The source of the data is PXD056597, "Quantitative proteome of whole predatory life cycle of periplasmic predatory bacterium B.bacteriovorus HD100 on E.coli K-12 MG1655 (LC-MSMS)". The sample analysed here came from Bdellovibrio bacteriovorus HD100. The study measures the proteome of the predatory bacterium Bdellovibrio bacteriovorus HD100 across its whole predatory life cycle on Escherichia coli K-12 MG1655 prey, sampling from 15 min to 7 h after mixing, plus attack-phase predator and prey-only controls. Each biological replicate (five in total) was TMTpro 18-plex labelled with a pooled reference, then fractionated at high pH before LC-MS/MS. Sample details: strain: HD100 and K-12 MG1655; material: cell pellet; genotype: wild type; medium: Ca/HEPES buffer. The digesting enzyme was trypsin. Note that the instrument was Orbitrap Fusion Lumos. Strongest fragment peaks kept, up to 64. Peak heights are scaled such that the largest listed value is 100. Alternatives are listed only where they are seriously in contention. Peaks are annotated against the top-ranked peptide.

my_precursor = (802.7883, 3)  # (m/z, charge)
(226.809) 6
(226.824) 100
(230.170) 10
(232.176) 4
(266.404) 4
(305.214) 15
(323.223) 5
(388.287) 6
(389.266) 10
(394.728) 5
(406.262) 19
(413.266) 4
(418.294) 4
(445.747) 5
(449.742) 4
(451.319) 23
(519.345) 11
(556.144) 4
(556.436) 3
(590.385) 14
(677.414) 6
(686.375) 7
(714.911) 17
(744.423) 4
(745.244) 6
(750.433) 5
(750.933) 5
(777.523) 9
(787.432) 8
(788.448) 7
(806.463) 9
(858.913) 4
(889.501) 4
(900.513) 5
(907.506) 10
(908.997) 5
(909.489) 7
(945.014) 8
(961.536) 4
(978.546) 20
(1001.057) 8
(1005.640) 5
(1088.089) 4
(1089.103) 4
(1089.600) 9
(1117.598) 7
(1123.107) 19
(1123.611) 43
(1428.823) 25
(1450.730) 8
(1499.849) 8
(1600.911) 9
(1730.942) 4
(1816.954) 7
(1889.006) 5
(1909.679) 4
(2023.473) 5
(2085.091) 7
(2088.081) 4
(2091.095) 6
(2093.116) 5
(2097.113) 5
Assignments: 451.32 y1 +K[TMTpro], 777.52 y4 +AVR, 389.27 y4²⁺, 1005.64 y6 +LD, 1428.82 y9 +PYY, 714.91 y9²⁺, 1499.85 y10 +A, 750.43 y10²⁺, 1600.91 y11 +T, 1816.95 y13 +SE, 909.00 y13²⁺, 1001.06 y15²⁺ +IA, 406.26 b1 +[TMTpro]-T, 519.35 b2 +I, 590.39 b3 +A, 677.41 b4 +S, 806.46 b5 +E, 907.51 b6 +T, 978.55 b7 +A, 788.45 b5-H2O, 889.50 b6-H2O, 305.21 cleaved tag, 750.93 y10²⁺ isotope
Call: [TMTpro]-TIASETAPYYLDAVRK[TMTpro]
Certainty: likely
Competing matches: [TMTpro]-TLASETAPYYLDAVRK[TMTpro] (unlikely)
The I/L forms fit the peaks equally well.
Neutral mass: 2405.343 Da